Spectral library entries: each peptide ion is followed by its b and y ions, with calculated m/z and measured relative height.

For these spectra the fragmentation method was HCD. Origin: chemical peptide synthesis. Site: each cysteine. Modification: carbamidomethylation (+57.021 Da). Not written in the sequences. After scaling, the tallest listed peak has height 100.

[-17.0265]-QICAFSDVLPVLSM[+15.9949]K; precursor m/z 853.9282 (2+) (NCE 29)
[147.11,2%] y1
[225.12,1%] b2
[294.15,14%] y2
[381.18,30%] y3
[385.15,75%] b3
[456.19,100%] b4
[494.26,21%] y4
[593.33,2%] y5
[603.26,50%] b5
[690.39,87%] y6
[741.87,1%] y13++
[803.47,33%] y7
[805.32,14%] b7
[902.54,11%] y8
[904.39,12%] b8
[1017.56,17%] y9
[1104.60,44%] y10
[1251.67,16%] y11
[1322.70,4%] y12

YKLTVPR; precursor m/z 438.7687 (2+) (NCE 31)
[175.12,3%] y1
[272.17,7%] y2
[292.17,12%] b2
[357.24,14%] y6++
[371.24,5%] y3
[405.25,7%] b3
[472.29,40%] y4
[585.37,100%] y5
[713.47,5%] y6

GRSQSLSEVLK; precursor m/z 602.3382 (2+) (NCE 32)
[147.11,44%] y1
[214.13,3%] b2
[260.20,38%] y2
[315.17,1%] b6++
[358.69,3%] b7++
[359.27,10%] y3
[423.21,9%] b8++
[429.22,3%] b4
[472.74,5%] b9++
[516.25,4%] b5
[575.34,5%] y5
[629.34,10%] b6
[716.37,12%] b7
[775.46,3%] y7
[845.41,100%] b8
[944.48,78%] b9
[990.55,4%] y9
[1057.56,38%] b10

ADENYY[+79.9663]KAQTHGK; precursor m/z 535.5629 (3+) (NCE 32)
[147.11,5%] y1
[187.07,77%] b2
[204.13,40%] y2
[221.62,2%] y4++
[285.65,1%] y5++
[316.11,11%] b3
[321.17,4%] y6++
[341.19,30%] y3
[385.22,7%] y7++
[430.16,4%] b4
[442.24,38%] y4
[506.73,67%] y8++
[570.30,23%] y5
[588.27,100%] y9++
[641.34,51%] y6
[645.29,91%] y10++
[709.81,56%] y11++
[767.32,74%] y12++
[769.43,26%] y7
[964.34,2%] b7
[1012.46,19%] y8
[1175.52,6%] y9